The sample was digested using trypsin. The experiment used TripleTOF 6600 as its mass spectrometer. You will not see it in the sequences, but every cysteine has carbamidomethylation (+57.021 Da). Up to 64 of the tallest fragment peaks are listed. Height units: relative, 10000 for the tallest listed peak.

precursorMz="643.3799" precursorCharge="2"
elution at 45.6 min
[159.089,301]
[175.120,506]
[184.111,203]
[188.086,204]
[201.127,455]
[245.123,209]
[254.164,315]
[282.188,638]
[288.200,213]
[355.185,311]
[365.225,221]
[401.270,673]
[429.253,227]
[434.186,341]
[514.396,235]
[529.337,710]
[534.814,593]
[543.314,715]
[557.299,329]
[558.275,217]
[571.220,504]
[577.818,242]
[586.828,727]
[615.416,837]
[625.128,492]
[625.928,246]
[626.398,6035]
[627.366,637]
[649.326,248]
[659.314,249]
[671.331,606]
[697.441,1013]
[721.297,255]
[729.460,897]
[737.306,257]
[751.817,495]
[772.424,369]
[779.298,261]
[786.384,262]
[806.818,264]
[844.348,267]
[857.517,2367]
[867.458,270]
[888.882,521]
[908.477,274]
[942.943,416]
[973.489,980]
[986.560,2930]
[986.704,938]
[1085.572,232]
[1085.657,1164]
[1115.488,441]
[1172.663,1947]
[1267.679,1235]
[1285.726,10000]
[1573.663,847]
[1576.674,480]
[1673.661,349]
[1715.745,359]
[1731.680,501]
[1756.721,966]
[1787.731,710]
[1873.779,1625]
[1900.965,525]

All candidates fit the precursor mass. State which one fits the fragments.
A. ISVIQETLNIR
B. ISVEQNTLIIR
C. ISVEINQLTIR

B - ISVEQNTLIIR.

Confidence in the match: 99%
Peaks accounted for:
m/z 175.120: y1
m/z 201.127: b2
m/z 288.200: y2
m/z 534.814: y9-NH3++
m/z 543.314: y9++
m/z 557.299: b5
m/z 586.828: y10++
m/z 615.416: y5
m/z 671.331: b6
m/z 729.460: y6
m/z 857.517: y7
m/z 867.458: b8-H2O
m/z 986.560: y8
m/z 1172.663: y10